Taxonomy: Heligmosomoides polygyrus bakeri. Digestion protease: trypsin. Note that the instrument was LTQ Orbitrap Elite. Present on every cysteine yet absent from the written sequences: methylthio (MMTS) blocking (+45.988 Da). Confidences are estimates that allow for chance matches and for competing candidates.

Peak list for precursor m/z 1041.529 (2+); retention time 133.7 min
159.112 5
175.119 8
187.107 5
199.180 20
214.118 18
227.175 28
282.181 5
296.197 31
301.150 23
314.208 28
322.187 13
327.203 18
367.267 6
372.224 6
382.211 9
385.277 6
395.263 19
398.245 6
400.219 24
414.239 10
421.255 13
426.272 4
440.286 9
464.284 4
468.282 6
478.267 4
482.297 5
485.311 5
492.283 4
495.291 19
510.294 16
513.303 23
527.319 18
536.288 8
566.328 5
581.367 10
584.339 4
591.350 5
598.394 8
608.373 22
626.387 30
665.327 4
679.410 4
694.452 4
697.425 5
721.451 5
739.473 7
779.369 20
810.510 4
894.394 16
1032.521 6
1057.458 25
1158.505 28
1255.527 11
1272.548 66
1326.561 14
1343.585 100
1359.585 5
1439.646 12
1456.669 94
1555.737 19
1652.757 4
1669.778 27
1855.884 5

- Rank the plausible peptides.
  LLSVNVLANTYDNEDVFR (near certain)

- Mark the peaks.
  159.112 int SV-CO; 175.119 y1; 187.107 int SV; 199.180 a2; 214.118 int VN; 227.175 b2; 296.197 b3-H2O; 301.150 int SVN; 314.208 b3; 322.187 y2; 327.203 int NVL; 395.263 b4-H2O; 400.219 int SVNV; 421.255 y3; 426.272 int VNVL; 510.294 b5-NH3; 527.319 b5; 536.288 y4; 598.394 a6; 608.373 b6-H2O; 626.387 b6; 665.327 y5; 739.473 b7; 779.369 y6; 810.510 b8; 894.394 y7; 1032.521 parent-H2O++; 1057.458 y8; 1158.505 y9; 1255.527 y10-NH3; 1272.548 y10; 1326.561 y11-NH3; 1343.585 y11; 1439.646 y12-NH3; 1456.669 y12; 1555.737 y13; 1652.757 y14-NH3; 1669.778 y14; 1855.884 y16